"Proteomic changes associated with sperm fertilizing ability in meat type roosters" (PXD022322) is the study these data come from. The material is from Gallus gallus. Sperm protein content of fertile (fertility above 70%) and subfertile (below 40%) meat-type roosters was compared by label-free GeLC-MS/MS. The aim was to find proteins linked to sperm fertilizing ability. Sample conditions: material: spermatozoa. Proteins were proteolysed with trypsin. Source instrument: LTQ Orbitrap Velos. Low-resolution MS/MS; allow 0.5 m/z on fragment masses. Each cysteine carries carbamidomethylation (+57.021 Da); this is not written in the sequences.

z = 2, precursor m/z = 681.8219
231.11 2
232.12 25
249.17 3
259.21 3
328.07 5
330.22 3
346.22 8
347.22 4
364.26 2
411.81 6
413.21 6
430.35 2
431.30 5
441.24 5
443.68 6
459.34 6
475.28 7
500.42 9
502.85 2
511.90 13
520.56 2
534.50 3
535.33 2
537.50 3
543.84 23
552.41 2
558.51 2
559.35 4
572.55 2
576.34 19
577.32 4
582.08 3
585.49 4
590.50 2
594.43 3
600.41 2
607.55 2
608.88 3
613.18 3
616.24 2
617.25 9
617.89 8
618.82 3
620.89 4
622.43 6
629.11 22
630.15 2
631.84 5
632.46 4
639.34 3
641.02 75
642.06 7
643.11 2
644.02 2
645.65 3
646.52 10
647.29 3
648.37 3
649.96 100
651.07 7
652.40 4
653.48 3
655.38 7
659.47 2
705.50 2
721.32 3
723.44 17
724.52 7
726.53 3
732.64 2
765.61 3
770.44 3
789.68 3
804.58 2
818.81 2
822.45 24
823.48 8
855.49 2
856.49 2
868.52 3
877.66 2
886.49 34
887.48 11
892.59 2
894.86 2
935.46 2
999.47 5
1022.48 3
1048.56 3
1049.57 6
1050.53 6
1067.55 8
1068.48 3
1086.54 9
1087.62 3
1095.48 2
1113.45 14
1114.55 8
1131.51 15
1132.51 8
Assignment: EFSIYM[Oxidation]TKDGR (confidence 99%)
PTMs: oxidation on M6
Precursor error: +0.5 ppm
Explained intensity: 32%
From protein: Aspartate aminotransferase, mitochondrial (GOT2, P00508)
Protein's organism: Gallus gallus
Order not fixed by the main ion series: K8-D9, G10-R11
Marked peaks:
232.12	y(2)
249.17	a(2)
259.21	b(2)-H2O
346.22	b(3)-H2O
364.26	b(3)
475.28	y(4)
500.42	y(8)++
543.84	y(9)++
559.35	y(5)-NH3
576.34	y(5)
577.32	y(5) isotope
617.25	y(10)++
723.44	y(6)
724.52	y(6) isotope
886.49	y(7)
887.48	y(7) isotope
1086.54	y(9)
1087.62	y(9) isotope
1113.45	b(9)-H2O
1131.51	b(9)
1132.51	b(9) isotope